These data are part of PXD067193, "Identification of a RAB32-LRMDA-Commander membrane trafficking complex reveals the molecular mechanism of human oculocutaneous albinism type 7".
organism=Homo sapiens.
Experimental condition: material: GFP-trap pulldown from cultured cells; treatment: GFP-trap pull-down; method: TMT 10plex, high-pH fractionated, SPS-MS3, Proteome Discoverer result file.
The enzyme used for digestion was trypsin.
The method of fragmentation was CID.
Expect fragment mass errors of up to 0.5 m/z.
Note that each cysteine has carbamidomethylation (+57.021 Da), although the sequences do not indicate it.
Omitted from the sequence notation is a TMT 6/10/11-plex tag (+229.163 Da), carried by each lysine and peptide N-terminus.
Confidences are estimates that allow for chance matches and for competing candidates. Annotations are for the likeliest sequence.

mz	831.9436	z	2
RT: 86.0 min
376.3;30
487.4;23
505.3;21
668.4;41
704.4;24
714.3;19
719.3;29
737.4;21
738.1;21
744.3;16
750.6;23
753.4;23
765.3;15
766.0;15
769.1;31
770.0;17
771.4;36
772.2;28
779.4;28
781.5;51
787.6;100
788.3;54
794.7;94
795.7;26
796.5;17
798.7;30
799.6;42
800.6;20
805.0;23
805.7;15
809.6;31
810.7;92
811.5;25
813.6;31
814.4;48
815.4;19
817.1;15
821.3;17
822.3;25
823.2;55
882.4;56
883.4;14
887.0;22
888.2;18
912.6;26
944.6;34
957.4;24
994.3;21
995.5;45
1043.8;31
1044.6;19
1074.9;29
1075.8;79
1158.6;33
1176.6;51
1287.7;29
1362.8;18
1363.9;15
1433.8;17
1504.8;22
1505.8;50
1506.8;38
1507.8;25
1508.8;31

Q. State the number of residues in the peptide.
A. Number of residues: 10.

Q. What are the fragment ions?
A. 1075.8: y6 | 882.4: b6 | 823.2: precursor-18(2+) | 781.5: y4 | 1176.6: y7 | 995.5: b7 | 668.4: y3 | 944.6: y5 | 1158.6: b8 | 376.3: y1 | 719.3: b5 | 1287.7: b9 | 487.4: b3 or y2-18 | 505.3: y2 | 1362.8: y9 | 1363.9: y9 iso1 | 883.4: b6 iso1

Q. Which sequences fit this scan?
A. AGETMYLYEK
Estimated confidence: firm, 99%

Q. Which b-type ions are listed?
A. b5, b6, b7, b8 and b9.

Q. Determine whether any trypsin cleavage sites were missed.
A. There are none.

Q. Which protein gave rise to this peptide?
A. Protein ECT2 (ECT2, Q9H8V3), residues 347 to 356.

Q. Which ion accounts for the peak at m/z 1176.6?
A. For m/z 1176.6, the assignment is y7: the last 7 residues (TMYLYEK), charge 1+.